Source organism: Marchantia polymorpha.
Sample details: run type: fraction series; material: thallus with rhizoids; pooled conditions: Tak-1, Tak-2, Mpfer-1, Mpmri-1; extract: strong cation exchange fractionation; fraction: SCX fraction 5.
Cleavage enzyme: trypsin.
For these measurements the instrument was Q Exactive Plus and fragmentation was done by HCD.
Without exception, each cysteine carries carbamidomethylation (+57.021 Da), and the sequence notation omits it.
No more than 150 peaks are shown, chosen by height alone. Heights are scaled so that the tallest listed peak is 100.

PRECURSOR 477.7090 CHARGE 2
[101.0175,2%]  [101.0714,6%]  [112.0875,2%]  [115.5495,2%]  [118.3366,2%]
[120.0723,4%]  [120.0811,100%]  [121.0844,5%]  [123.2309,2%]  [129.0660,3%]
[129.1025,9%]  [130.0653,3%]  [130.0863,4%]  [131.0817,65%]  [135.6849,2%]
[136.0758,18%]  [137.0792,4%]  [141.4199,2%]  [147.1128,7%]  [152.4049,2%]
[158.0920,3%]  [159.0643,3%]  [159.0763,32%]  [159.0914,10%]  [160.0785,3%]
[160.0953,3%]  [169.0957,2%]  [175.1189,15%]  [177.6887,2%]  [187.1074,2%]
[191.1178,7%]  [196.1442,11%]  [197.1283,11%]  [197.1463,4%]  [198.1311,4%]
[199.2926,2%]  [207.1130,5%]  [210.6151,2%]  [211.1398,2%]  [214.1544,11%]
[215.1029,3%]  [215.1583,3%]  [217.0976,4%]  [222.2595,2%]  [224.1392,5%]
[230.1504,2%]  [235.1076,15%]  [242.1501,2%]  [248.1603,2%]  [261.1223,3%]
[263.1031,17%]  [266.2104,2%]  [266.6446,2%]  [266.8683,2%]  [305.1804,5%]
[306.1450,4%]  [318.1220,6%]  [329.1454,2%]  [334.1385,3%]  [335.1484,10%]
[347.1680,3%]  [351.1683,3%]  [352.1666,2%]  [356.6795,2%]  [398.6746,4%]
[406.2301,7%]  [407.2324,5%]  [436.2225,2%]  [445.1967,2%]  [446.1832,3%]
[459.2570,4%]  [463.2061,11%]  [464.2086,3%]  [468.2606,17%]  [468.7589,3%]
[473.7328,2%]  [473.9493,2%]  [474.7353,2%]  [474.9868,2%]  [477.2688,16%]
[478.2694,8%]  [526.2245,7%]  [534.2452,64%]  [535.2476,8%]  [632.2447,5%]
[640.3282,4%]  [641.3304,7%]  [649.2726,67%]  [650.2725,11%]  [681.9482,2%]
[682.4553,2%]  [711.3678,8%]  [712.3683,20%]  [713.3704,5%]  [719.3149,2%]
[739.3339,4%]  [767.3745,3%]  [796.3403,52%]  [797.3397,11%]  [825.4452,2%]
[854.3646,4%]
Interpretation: SAFDAQCR [0.99]
Elemental formula: C38H59N13O14S | Monoisotopic mass: 953.4025 Da | Intensity explained: 62% | Neutral mass: 953.403 Da | Order not shown by the fragments: S1-A2
Matched peaks: 175.1189 is y1; 335.1484 is y2; 463.2061 is y3; 534.2452 is y4; 649.2726 is y5; 796.3403 is y6; 398.6746 is y6++; 159.0763 is b2; 306.1450 is b3; 158.0920 is y1-NH3; 318.1220 is y2-NH3; 445.1967 is y3-H2O; 446.1832 is y3-NH3; 632.2447 is y5-NH3; 131.0817 is a2; 235.1076 is int. FD-CO; 263.1031 is int. FD; 334.1385 is int. AFD; 101.0714 is immonium Q; 112.0875 is immonium R-NH3; 120.0811 is immonium F; 121.0844 is immonium F isotope; 160.0785 is b2 isotope; 464.2086 is y3 isotope; 535.2476 is y4 isotope; 650.2725 is y5 isotope; 797.3397 is y6 isotope